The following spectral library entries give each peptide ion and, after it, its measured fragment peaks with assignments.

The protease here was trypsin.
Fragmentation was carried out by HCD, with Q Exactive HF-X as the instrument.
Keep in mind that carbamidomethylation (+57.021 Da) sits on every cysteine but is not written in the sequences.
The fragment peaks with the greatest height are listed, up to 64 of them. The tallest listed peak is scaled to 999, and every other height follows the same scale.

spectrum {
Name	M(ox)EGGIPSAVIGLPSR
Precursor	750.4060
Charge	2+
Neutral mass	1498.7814
| m/z | Rel. Int. | ion |
| ---: | ---: | ---: |
| 101.073 | 22 |  |
| 110.730 | 41 |  |
| 120.083 | 99 |  |
| 129.104 | 40 |  |
| 133.088 | 100 |  |
| 136.078 | 36 |  |
| 147.115 | 27 |  |
| 155.072 | 31 |  |
| 175.122 | 32 | y1+ |
| 199.183 | 58 |  |
| 213.090 | 22 | b2-CH4SO+ |
| 217.136 | 27 |  |
| 228.138 | 21 | internal GGI |
| 245.131 | 30 | y2-NH3+ |
| 249.094 | 51 | a2+ |
| 259.078 | 43 | b2-H2O+ |
| 277.089 | 153 | b2+ |
| 290.117 | 25 |  |
| 294.185 | 93 |  |
| 326.175 | 21 |  |
| 327.134 | 34 | b4-CH4SO+ |
| 334.111 | 58 | b3+ |
| 339.170 | 42 |  |
| 357.182 | 22 | internal EGGI |
| 359.209 | 141 | y3+ |
| 360.705 | 67 |  |
| 367.166 | 22 |  |
| 391.134 | 303 | b4+ |
| 409.214 | 22 |  |
| 412.225 | 35 |  |
| 425.236 | 22 |  |
| 427.227 | 26 |  |
| 434.241 | 75 |  |
| 434.742 | 136 |  |
| 440.220 | 60 | b5-CH4SO+ |
| 458.212 | 21 |  |
| 476.224 | 327 | a5+ |
| 486.207 | 45 | b5-H2O+ |
| 498.802 | 39 | y10++ |
| 504.219 | 146 | b5+ |
| 529.316 | 90 | y5+ |
| 538.323 | 34 |  |
| 574.295 | 53 |  |
| 604.298 | 31 |  |
| 623.351 | 37 |  |
| 642.403 | 71 | y6+ |
| 720.402 | 32 |  |
| 721.408 | 36 |  |
| 741.482 | 31 |  |
| 791.907 | 22 |  |
| 812.518 | 24 | y8+ |
| 847.427 | 23 |  |
| 866.500 | 21 |  |
| 867.480 | 158 |  |
| 868.479 | 223 |  |
| 899.548 | 26 | y9+ |
| 942.502 | 21 |  |
| 996.597 | 999 | y10+ |
| 1032.548 | 36 |  |
| 1092.586 | 22 |  |
| 1109.688 | 22 | y11+ |
| 1166.717 | 29 |  |
| 1223.728 | 72 | y13+ |
| 1272.625 | 27 |  |
}
Certainty: 0.99

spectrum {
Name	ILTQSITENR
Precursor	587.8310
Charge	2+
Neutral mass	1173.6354
| m/z | Rel. Int. | ion |
| ---: | ---: | ---: |
| 101.073 | 67 | immonium Q |
| 105.384 | 39 |  |
| 119.083 | 134 |  |
| 129.104 | 117 |  |
| 136.078 | 64 |  |
| 147.115 | 60 |  |
| 157.111 | 69 | y1-H2O+ |
| 158.095 | 69 | y1-NH3+ |
| 175.121 | 292 | y1+ |
| 187.147 | 51 | internal LT-CO |
| 191.088 | 43 |  |
| 195.079 | 72 |  |
| 197.131 | 41 | internal LT-H2O |
| 199.183 | 881 | a2+ |
| 201.126 | 36 | internal SI |
| 212.106 | 67 | internal TQ-H2O |
| 215.142 | 83 | internal LT |
| 219.083 | 69 |  |
| 227.179 | 523 | b2+ |
| 229.134 | 52 |  |
| 230.117 | 326 | internal TQ |
| 246.160 | 492 |  |
| 289.166 | 215 | y2+ |
| 299.139 | 48 | internal TQS-H2O |
| 310.218 | 41 | b3-H2O+ |
| 317.150 | 50 | internal TQS |
| 325.192 | 44 |  |
| 328.227 | 95 | b3+ |
| 348.127 | 46 |  |
| 412.224 | 46 |  |
| 415.218 | 93 | y7-H2O++ |
| 418.209 | 91 | y3+ |
| 424.223 | 40 | y7++ |
| 435.710 | 52 |  |
| 465.742 | 151 | y8-H2O++ |
| 474.746 | 53 | y8++ |
| 519.259 | 406 | y4+ |
| 522.286 | 115 | y9-H2O++ |
| 525.312 | 38 | b5-H2O+ |
| 559.344 | 42 |  |
| 565.339 | 64 |  |
| 569.316 | 157 |  |
| 569.836 | 36 |  |
| 570.304 | 156 |  |
| 578.348 | 159 |  |
| 578.836 | 530 |  |
| 632.345 | 269 | y5+ |
| 659.356 | 66 |  |
| 679.401 | 73 |  |
| 686.414 | 51 |  |
| 719.378 | 915 | y6+ |
| 830.412 | 88 | y7-NH3+ |
| 847.438 | 357 | y7+ |
| 900.546 | 53 |  |
| 927.536 | 74 |  |
| 928.543 | 267 |  |
| 930.475 | 48 | y8-H2O+ |
| 931.474 | 52 | y8-H2O+ M+1 |
| 948.487 | 999 | y8+ |
| 958.474 | 36 |  |
| 999.581 | 54 |  |
| 1017.594 | 82 |  |
| 1061.573 | 138 | y9+ |
| 1114.636 | 40 |  |
}
Certainty: 0.99